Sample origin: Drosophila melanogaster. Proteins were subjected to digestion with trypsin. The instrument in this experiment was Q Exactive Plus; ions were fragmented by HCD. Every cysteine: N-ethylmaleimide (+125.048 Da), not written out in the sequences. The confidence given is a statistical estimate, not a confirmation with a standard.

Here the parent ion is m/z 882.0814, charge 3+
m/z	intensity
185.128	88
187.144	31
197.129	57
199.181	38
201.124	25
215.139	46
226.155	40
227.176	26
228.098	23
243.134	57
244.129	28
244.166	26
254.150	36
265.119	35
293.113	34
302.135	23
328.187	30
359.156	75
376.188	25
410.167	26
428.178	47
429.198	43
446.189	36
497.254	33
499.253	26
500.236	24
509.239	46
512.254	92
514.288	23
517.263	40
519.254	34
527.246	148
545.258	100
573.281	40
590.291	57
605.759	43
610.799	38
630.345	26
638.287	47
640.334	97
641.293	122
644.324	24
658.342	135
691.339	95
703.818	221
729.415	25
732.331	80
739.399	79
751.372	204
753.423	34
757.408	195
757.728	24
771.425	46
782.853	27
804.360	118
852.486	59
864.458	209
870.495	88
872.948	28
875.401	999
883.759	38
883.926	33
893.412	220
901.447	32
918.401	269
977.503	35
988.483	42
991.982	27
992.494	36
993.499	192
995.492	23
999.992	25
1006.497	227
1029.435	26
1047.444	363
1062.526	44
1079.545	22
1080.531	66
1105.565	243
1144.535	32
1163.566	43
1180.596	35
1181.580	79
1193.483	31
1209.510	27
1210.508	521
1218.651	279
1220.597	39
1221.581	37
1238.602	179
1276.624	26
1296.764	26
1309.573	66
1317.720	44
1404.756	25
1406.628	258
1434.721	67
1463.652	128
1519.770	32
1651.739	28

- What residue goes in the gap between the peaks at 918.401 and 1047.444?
  The residue mass of glutamate (E) is 129.043, which matches the gap of 129.043.

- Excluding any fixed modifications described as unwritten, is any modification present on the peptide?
  Yes, the peptide bears a heavy SILAC label on K1 and a heavy SILAC label on R21.

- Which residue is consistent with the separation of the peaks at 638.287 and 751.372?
  The difference is 113.085, which corresponds to leucine or isoleucine (L/I), residue mass 113.084.

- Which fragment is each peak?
  - y1, 185.128
- y3, 512.254
- y4, 641.293
- y5, 804.360
- y6, 918.401
- y7, 1047.444
- y8, 1210.508
- y8^2, 605.759
- y9, 1309.573
- y10, 1406.628
- y10^2, 703.818
- y11, 1463.652
- y11^2, 732.331
- y12^2, 782.853
- y13, 1651.739
- b5, 638.287
- b6, 751.372
- b6^2, 376.188
- b7, 864.458
- b8, 993.499
- b8^2, 497.254
- b9, 1080.531
- b10, 1181.580
- b11, 1238.602
- b13, 1434.721
- y7-18, 1029.435
- y8-17, 1193.483
- b9-18, 1062.526
- b10-18, 1163.566
- b11-18, 1220.597
- b11-17, 1221.581
- b11-18^2, 610.799
- PV internal, 197.129
- LL-28 internal, 199.181
- EL-28 internal, 215.139
- LL internal, 227.176
- EL internal, 243.134
- GPV internal, 254.150
- YE-28 internal, 265.119
- YE internal, 293.113

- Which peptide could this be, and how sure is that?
  - K(+8.01)QDEELLESTGPVYENYECVR(+10.01) (prob. 0.99)

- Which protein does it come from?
  Uncharacterized protein, isoform B (Dmel\CG7737, A0A0B4LET0), residues 114 to 134.

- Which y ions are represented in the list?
  y1, y3, y4, y5, y6, y7, y8, y9, y10, y11, y12 and y13.

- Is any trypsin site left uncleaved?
  There are none.

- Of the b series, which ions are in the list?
  b5, b6, b7, b8, b9, b10, b11 and b13.